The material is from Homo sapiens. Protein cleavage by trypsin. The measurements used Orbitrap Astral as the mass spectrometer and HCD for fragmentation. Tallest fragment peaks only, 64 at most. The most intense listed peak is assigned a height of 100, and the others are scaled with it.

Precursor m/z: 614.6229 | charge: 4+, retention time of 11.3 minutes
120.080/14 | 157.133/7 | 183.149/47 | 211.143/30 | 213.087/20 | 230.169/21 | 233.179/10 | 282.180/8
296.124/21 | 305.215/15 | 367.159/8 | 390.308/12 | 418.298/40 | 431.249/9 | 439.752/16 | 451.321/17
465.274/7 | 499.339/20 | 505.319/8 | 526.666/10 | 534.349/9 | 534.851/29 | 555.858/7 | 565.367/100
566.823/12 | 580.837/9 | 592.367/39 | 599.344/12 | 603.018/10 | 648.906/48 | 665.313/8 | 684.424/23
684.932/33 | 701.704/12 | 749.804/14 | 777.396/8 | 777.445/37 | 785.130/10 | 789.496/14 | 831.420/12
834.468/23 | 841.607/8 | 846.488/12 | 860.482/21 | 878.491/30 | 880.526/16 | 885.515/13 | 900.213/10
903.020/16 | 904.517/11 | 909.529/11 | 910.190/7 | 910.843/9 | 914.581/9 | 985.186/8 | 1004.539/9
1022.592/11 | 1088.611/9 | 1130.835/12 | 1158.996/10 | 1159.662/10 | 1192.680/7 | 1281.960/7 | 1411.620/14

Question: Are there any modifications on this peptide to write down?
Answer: Yes, the peptide is modified: a TMTpro tag on the N-terminus, a TMTpro tag on K13 and a TMTpro tag on K14.

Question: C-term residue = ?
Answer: Lysine, symbol K.

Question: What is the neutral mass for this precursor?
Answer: With 1.00728 as the proton mass, (m/z − 1.00728) × 4 = 2454.462 Da.

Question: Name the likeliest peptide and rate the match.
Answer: (tmtpro)-LFPDTPLALDANK(tmtpro)K(tmtpro)
Chance of being right: 0.99
Other candidates: none close

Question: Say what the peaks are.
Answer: y1 (451.321) | y3++ (499.339) | y4++ (534.851) | y5++ (592.367) | y6++ (648.906) | y7++ (684.424) | y9++ (789.496) | y9+++ (526.666) | b1 (418.298) | b2 (565.367) | b4 (777.445) | b5 (878.491) | b7 (1088.611) | b8 (1159.662) | b5-H2O (860.482) | a1 (390.308) | int. PL-CO (183.149) | int. PL (211.143) | int. PD (213.087) | int. PLA (282.180) | imm F (120.080) | tag ion (305.215) | y7++ iso1 (684.932)

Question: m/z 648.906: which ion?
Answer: m/z: 648.906 | Ion: y6++ | Description: the last 6 residues (LDANKK), charge 2+

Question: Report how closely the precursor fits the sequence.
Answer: Since the calculated m/z is 614.6240, the error works out to -1.7 ppm.

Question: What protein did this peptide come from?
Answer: Interleukin enhancer-binding factor 3 (ILF3, Q12906), residues 588 to 601.